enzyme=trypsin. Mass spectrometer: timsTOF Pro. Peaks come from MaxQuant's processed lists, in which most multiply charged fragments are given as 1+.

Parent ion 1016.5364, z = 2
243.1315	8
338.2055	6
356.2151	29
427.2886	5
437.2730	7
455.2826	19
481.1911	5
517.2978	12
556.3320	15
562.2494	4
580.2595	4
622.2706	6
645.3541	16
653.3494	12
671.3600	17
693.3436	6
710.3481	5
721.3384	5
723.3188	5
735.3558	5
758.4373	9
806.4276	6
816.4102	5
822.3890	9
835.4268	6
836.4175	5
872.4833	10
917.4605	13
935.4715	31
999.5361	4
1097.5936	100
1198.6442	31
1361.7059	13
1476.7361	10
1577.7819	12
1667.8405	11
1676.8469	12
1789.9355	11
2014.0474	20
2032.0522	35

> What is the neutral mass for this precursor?
The m/z less the proton mass (1.00728), all multiplied by 2, is 2031.058 Da.

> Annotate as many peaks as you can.
  517.2978 y4
  645.3541 y5 +Q
  758.4373 y6 +L
  872.4833 y7 +N
  1097.5936 y9 +PQ
  1198.6442 y10 +T
  1361.7059 y11 +Y
  1476.7361 y12 +D
  1577.7819 y13 +T
  1676.8469 y14 +V
  1789.9355 y15 +I
  243.1315 b2 +EI
  356.2151 b3 +I
  455.2826 b4 +V
  556.3320 b5 +T
  671.3600 b6 +D
  935.4715 b8 +YT
  338.2055 b3-H2O
  437.2730 b4-H2O
  653.3494 b6-H2O
  816.4102 b7-H2O
  917.4605 b8-H2O
  427.2886 a4
  2032.0522 precursor
  481.1911 internal TDYT
  710.3481 internal PQNLQE

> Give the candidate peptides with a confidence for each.
* EIIVTDYTPQNLQELQK (prob. 99%)

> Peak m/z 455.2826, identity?
The ion b4 gives the peak at m/z 455.2826; it corresponds to the first 4 residues (EIIV), charge 1+.

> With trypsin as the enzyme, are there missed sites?
Zero missed sites.

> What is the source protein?
Indolethylamine N-methyltransferase (Inmt, P40936), residues 81 to 97.